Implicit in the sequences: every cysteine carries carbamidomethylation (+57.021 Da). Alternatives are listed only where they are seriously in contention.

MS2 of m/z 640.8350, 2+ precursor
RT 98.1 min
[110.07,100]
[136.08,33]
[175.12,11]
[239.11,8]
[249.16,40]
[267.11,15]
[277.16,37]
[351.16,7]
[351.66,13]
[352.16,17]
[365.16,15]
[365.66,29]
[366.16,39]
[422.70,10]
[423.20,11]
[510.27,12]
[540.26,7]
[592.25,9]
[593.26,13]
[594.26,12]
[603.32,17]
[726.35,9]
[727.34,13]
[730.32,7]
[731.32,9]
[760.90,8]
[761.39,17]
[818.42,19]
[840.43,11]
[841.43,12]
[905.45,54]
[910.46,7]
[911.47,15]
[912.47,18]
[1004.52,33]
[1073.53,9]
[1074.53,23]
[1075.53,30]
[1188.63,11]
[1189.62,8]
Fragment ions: 136.08 [imm Y] | 175.12 [y1] | 249.16 [a2] | 277.16 [b2] | 603.32 [y5] | 761.39 [y7] | 818.42 [y8] | 905.45 [y9] | 1004.52 [y10]
Candidates:
* IYVSGSAPSFPR, probability 0.99
Calculated monoisotopic mass: 1279.6561 Da; Precursor mass error: -0.5 ppm; Intensity explained: 34%; Backbone bonds with an ion: 6 of 11; Protein match: Vitronectin (VTN, Q3ZBS7); Protein positions: 350-361; Species: Bos taurus; Neutral mass: 1279.655 Da; Specificity: one end was not made by the enzyme

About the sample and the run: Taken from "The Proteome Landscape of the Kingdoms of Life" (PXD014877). The sample: organism: Gallus gallus; fraction: high-pH fraction 7. Protease: trypsin. Instrument: Q Exactive, HCD.